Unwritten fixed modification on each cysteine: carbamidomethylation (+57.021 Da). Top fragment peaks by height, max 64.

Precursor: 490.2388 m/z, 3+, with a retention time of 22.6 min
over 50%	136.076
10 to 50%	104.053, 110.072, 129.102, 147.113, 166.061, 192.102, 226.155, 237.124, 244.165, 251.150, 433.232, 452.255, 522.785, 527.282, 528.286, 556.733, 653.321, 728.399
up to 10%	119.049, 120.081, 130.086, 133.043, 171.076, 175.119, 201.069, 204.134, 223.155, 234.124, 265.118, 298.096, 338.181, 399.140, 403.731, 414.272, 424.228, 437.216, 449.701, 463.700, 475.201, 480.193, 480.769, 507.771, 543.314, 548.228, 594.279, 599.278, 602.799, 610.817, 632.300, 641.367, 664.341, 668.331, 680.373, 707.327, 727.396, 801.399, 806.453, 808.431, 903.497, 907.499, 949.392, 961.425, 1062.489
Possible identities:
1. YTCHVQHEGLPK	99%
Modifications: only the fixed ones
Monoisotopic mass: 1467.6929 Da
Precursor mass error: +1.1 ppm
Bond coverage: 11 of 11
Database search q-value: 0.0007
Peak annotations: 147.11 (y1 +K), 244.17 (y2 +P), 414.27 (y4 +GL), 543.31 (y5 +E), 680.37 (y6 +H), 808.43 (y7 +Q), 907.50 (y8 +V), 522.79 (y9^2+ +H), 602.80 (y10^2+ +C), 653.32 (y11^2+ +T), 265.12 (b2 +YT), 463.70 (b7^2+), 556.73 (b9^2+ +EG), 129.10 (y1-H2O), 130.09 (y1-NH3), 226.16 (y2-H2O), 594.28 (y10-NH3^2+), 237.12 (a2), 298.10 (internal CH), 437.22 (internal HEGL), 110.07 (imm H), 133.04 (imm C(cam)), 136.08 (imm Y)

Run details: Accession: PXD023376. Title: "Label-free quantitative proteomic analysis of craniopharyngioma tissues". The sample originates from Homo sapiens. Sample details: material: tumor tissue; clinical group: papillary craniopharyngioma. Digestion was done with trypsin. The fragmentation method was HCD, and the measurements were made on Q Exactive Plus.